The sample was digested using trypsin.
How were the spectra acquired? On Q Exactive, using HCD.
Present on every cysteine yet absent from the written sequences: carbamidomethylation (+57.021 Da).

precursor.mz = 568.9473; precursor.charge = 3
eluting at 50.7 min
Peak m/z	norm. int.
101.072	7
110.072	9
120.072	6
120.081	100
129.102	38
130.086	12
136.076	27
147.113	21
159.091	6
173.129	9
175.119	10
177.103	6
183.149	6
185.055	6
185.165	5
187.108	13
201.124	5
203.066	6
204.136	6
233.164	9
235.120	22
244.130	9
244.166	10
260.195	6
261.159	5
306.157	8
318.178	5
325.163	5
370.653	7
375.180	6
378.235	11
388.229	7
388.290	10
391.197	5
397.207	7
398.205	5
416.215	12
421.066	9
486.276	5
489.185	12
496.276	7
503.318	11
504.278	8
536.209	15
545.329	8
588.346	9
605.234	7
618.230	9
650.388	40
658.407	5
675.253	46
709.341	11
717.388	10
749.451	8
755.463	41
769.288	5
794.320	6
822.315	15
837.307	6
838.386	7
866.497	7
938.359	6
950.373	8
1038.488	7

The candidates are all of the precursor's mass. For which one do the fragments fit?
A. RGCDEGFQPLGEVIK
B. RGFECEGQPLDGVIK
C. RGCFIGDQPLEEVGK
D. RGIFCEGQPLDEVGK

(A)
In terms of matched b and y ions, the counts are 11 for A, 2 for B, 2 for C and 2 for D.

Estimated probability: 90%
Interpreted peaks:
- 147.113: y1 +K
- 260.195: y2 +I
- 545.329: y5 +GEV
- 658.407: y6 +L
- 755.463: y7 +P
- 378.235: y7++
- 489.185: b4
- 618.230: b5 +E
- 675.253: b6 +G
- 822.315: b7 +F
- 950.373: b8 +Q
- 129.102: y1-H2O
- 130.086: y1-NH3
- 866.497: y8-NH3
- 794.320: a7
- 397.207: internal PLGE
- 496.276: internal PLGEV
- 101.072: imm. Q
- 120.081: imm. F